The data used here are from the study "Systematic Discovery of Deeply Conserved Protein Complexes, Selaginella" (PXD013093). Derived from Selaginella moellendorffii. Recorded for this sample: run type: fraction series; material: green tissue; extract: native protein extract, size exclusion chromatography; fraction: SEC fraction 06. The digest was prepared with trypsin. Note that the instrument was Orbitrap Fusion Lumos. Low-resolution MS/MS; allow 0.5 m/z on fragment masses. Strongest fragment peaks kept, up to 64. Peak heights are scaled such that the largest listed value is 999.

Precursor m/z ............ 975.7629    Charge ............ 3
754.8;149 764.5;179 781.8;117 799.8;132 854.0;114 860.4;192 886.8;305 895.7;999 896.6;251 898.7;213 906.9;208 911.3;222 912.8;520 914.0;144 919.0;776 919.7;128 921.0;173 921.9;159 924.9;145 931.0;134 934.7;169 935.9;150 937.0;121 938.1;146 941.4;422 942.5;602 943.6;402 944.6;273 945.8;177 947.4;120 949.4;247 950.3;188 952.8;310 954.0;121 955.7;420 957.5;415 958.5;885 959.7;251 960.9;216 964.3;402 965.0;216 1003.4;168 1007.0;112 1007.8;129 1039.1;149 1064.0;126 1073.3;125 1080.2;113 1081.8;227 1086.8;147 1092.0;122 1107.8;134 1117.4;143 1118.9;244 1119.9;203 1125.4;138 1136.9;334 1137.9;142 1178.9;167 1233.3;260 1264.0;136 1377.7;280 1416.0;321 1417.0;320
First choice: ATPEVHVTATEPGSDNSM[Oxidation]SSFSGPSDSSK
Reliability: 0.90
Share of listed intensity explained: 15% | Bond coverage: 7 of 28 | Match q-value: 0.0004 | Protein's organism: Selaginella moellendorffii | Observed mass: 2924.267 Da
Peak labels:
754.8;149(unknown) 764.5;179(unknown) 781.8;117(unknown) 799.8;132(unknown) 854.0;114(unknown) 860.4;192(unknown) 886.8;305(unknown) 895.7;999(y18^2) 896.6;251(unknown) 898.7;213(unknown) 906.9;208(unknown) 911.3;222(y9) 912.8;520(unknown) 914.0;144(unknown) 919.0;776(unknown) 919.7;128(unknown) 921.0;173(b18^2) 921.9;159(unknown) 924.9;145(unknown) 931.0;134(unknown) 934.7;169(unknown) 935.9;150(unknown) 937.0;121(unknown) 938.1;146(unknown) 941.4;422(unknown) 942.5;602(unknown) 943.6;402(unknown) 944.6;273(unknown) 945.8;177(unknown) 947.4;120(unknown) 949.4;247(unknown) 950.3;188(unknown) 952.8;310(unknown) 954.0;121(unknown) 955.7;420(unknown) 957.5;415(unknown) 958.5;885(unknown) 959.7;251(unknown) 960.9;216(unknown) 964.3;402(b19^2) 965.0;216(unknown) 1003.4;168(unknown) 1007.0;112(unknown) 1007.8;129(unknown) 1039.1;149(unknown) 1064.0;126(unknown) 1073.3;125(unknown) 1080.2;113(unknown) 1081.8;227(b21^2) 1086.8;147(unknown) 1092.0;122(unknown) 1107.8;134(unknown) 1117.4;143(unknown) 1118.9;244(unknown) 1119.9;203(unknown) 1125.4;138(unknown) 1136.9;334(unknown) 1137.9;142(unknown) 1178.9;167(unknown) 1233.3;260(unknown) 1264.0;136(y25^2) 1377.7;280(b14) 1416.0;321(unknown) 1417.0;320(unknown)